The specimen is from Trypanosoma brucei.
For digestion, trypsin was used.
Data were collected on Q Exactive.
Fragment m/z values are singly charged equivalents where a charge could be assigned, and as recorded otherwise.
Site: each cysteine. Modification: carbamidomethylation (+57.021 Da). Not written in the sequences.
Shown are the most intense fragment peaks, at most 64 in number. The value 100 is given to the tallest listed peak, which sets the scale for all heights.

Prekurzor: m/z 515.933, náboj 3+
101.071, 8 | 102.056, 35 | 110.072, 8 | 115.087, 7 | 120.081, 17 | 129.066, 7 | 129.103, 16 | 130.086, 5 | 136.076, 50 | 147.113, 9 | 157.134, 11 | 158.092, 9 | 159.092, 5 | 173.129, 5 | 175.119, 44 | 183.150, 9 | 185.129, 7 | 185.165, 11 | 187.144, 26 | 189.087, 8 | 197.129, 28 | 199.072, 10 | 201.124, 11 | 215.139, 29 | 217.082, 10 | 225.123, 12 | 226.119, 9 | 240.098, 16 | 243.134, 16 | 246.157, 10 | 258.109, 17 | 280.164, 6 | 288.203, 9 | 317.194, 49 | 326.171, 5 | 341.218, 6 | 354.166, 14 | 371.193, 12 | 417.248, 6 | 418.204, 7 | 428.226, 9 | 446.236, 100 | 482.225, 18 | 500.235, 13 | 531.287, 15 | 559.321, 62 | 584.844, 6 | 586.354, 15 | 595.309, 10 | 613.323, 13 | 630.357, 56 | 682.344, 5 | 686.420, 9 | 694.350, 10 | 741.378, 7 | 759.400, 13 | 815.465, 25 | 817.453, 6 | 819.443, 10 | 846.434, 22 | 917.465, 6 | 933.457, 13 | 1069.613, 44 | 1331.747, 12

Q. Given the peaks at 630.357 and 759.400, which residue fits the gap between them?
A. A gap of 129.043 fits glutamate (E), residue mass 129.043.

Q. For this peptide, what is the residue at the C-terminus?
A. R, that is, arginine.

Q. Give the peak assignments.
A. y1 +R at 175.119, y2 +A at 246.157, y3 +A at 317.194, y4 +E at 446.236, y5 +L at 559.321, y5 2+ at 280.164, y6 +A at 630.357, y7 +E at 759.400, y8 +S at 846.434, y9 +S at 933.457, b2 +EL at 243.134, b4 +EQ at 500.235, b5 +I at 613.323, y1-NH3 at 158.092, y4-H2O at 428.226, b2-H2O at 225.123, b3-H2O at 354.166, b4-H2O at 482.225, b5-H2O at 595.309, b6-H2O at 682.344, a1 at 102.056, a2 at 215.139, int(AL-CO) at 157.134, int(IS-CO) at 173.129, int(AL) at 185.129, int(SE-CO) at 189.087, int(SE-H2O) at 199.072, int(IS) at 201.124, int(SE) at 217.082, int(EQ-H2O) at 240.098, int(EQ) at 258.109, int(LEQ) at 371.193, Q immonium at 101.071

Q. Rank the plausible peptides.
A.
#1 ELEQISSEALEAAR [0.90]

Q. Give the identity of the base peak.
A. m/z 446.236: y4, the last 4 residues (EAAR), charge 1+.

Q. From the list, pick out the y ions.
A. y1, y2, y3, y4, y5, y6, y7, y8 and y9.

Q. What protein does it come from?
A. 60S ribosomal protein L10, putative (Tb09.211.0110, Q38EC5), residues 56 to 69.